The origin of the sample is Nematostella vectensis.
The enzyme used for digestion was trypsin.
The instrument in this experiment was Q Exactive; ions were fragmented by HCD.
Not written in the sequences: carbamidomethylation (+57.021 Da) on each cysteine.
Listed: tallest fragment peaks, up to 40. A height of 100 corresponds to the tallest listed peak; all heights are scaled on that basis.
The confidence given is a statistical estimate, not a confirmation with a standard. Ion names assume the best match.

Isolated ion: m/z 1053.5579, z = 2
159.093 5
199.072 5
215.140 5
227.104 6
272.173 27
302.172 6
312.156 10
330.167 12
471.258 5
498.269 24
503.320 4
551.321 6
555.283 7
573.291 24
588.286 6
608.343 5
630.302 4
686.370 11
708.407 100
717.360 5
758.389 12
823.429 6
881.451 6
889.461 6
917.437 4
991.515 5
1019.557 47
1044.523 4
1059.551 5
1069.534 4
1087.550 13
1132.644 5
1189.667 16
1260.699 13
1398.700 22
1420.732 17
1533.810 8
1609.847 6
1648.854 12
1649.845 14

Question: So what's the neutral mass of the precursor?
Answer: (m/z − 1.00728) × 2 = 2105.101 Da.

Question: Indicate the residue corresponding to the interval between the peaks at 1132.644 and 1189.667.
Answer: The two peaks differ by 57.023; this matches glycine (G), residue mass 57.021.

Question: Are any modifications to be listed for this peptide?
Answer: Yes, this peptide carries acetylation on the N-terminus.

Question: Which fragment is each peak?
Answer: 272.17 [y2 +PR], 498.27 [y4 +PE], 708.41 [y6 +PI], 823.43 [y7 +D], 1019.56 [y9 +PV], 1132.64 [y10 +L], 1189.67 [y11 +G], 1260.70 [y12 +A], 1420.73 [y13 +C], 1533.81 [y14 +L], 1648.85 [y15 +D], 330.17 [b3 +(+42.01)-SSL], 573.29 [b5 +KD], 686.37 [b6 +L], 917.44 [b8 +CA], 1087.55 [b10 +GL], 1398.70 [b13 +PVD], 199.07 [b2-H2O], 312.16 [b3-H2O], 555.28 [b5-H2O], 1069.53 [b10-H2O], 302.17 [a3], 1059.55 [a10], 227.10 [internal PE], 1649.85 [y15 isotope]

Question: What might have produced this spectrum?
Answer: (+42.01)-SSLKDLCAGLPVDPIPEPR (99%)